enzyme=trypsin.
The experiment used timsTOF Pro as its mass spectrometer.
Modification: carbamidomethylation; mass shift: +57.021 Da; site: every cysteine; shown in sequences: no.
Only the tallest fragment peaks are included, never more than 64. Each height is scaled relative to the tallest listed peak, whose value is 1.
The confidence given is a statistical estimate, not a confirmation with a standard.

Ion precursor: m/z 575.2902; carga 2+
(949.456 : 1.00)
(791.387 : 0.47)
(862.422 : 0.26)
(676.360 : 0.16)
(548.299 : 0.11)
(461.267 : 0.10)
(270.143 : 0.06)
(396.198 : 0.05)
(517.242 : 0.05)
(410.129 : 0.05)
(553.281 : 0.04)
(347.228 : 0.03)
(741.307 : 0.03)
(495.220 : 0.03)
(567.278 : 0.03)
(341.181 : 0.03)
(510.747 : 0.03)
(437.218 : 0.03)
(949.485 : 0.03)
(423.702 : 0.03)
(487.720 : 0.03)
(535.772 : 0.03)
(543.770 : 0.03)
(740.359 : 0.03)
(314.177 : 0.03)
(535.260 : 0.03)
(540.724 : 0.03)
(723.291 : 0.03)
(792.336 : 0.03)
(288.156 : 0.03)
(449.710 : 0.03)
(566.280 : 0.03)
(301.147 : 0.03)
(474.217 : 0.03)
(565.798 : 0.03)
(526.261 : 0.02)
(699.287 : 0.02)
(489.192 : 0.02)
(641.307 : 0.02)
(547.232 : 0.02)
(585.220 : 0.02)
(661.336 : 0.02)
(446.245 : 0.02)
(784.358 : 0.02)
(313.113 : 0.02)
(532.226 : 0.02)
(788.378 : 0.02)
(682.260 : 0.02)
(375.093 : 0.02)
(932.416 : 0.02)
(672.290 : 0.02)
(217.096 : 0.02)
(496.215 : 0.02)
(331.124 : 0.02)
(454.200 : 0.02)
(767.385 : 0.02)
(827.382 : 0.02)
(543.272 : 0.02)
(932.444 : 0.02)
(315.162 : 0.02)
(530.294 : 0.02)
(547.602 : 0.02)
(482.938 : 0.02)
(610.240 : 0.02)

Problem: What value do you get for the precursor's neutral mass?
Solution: 1148.566 Da, calculated as (m/z − 1.00728) × 2.

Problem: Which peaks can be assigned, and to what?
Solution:
ion	m/z
b3-H2O	270.143
b3	288.156
int(DQS-H2O)	313.113
int(SNL)	315.162
int(DQS)	331.124
b4-H2O	341.181
y3	347.228
y7++	396.198
y4	461.267
b5	474.217
y5-H2O	530.294
y5	548.299
precursor-H2O++	566.280
y6	676.360
y7	791.387
y8	862.422
y9	949.456

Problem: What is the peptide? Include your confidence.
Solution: SISADQSNLSK
Estimated probability: 99%

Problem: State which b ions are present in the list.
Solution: b3 and b5.

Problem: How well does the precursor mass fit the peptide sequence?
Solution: The computed m/z is 575.2909; the error is therefore -1.3 ppm.

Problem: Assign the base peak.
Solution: You are looking at y9 at m/z 949.456, which corresponds to the last 9 residues (SADQSNLSK), charge 1+.

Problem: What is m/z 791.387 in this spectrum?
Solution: m/z: 791.387 | Ion: y7 | Description: the last 7 residues (DQSNLSK), charge 1+